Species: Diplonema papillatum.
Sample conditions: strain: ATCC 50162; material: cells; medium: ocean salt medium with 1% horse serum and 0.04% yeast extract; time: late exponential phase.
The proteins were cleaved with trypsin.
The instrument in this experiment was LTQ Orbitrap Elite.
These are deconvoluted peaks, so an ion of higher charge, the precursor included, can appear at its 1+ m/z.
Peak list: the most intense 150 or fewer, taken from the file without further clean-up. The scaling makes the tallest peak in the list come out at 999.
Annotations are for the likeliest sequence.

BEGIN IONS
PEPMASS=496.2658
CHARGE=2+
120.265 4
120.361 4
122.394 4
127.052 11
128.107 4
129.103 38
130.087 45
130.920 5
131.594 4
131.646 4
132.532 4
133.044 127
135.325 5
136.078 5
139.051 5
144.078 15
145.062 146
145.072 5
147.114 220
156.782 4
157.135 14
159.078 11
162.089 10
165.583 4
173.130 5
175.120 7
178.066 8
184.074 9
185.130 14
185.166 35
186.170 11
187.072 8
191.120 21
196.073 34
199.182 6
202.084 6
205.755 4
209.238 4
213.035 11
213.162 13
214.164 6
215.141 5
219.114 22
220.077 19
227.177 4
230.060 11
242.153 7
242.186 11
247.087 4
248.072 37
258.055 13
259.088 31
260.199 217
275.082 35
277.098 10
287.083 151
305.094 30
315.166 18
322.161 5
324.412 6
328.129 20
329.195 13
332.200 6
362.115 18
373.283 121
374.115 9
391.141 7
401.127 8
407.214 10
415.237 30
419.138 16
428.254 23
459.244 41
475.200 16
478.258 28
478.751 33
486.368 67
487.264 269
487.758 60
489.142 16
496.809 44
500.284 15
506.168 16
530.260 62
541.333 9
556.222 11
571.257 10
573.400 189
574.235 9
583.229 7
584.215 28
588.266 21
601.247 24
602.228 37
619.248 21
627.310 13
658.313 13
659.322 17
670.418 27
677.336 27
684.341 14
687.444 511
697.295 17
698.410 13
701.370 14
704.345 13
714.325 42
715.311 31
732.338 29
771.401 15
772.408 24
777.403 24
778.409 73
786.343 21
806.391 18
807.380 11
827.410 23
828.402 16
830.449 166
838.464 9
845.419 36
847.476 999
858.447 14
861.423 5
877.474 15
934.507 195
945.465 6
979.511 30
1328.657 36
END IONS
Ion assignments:
127.052 → b(2)-H2O
129.103 → y(1)-H2O
130.087 → y(1)-NH3
133.044 → immonium C(cam)
145.062 → b(2)
147.114 → y(1)
184.074 → internal NS-H2O
199.182 → internal LL-CO
202.084 → internal NS
220.077 → internal SC[Carbamidomethyl]-CO
227.177 → internal LL
230.060 → internal SC[Carbamidomethyl]-H2O
242.186 → y(2)-H2O
247.087 → internal C[Carbamidomethyl]N-CO
248.072 → internal SC[Carbamidomethyl]
260.199 → y(2)
275.082 → internal C[Carbamidomethyl]N
277.098 → a(3)
287.083 → b(3)-H2O
305.094 → b(3)
315.166 → internal NSL
362.115 → internal SC[Carbamidomethyl]N
373.283 → y(3)
391.141 → a(4)
401.127 → b(4)-H2O
415.237 → y(7)-H2O 2+
419.138 → b(4)
428.254 → internal NSLL
459.244 → y(8)-NH3 2+
475.200 → internal C[Carbamidomethyl]NSL
486.368 → y(4)
487.264 → p-H2O 2+
487.758 → p-NH3 2+
489.142 → b(5)-NH3
506.168 → b(5)
573.400 → y(5)
601.247 → b(6)-H2O
602.228 → b(6)-NH3
619.248 → b(6)
670.418 → y(6)-NH3
687.444 → y(6)
704.345 → a(7)
714.325 → b(7)-H2O
715.311 → b(7)-NH3
732.338 → b(7)
827.410 → b(8)-H2O
828.402 → b(8)-NH3
830.449 → y(7)-NH3
845.419 → b(8)
847.476 → y(7)
934.507 → y(8)
Best candidate: GSC[Carbamidomethyl]NSLLLK [confident, 99%]
Modified residues: carbamidomethylation on C3
Elemental formula: C41H74N12O14S
Calculated monoisotopic mass: 990.5168 Da
Mass error: +0.2 ppm
Matched intensity: 79%
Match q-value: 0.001
Protein: phosphopyruvate hydratase (A0A0B6VRV3)
Position in protein: 341-349
Observed mass: 990.517 Da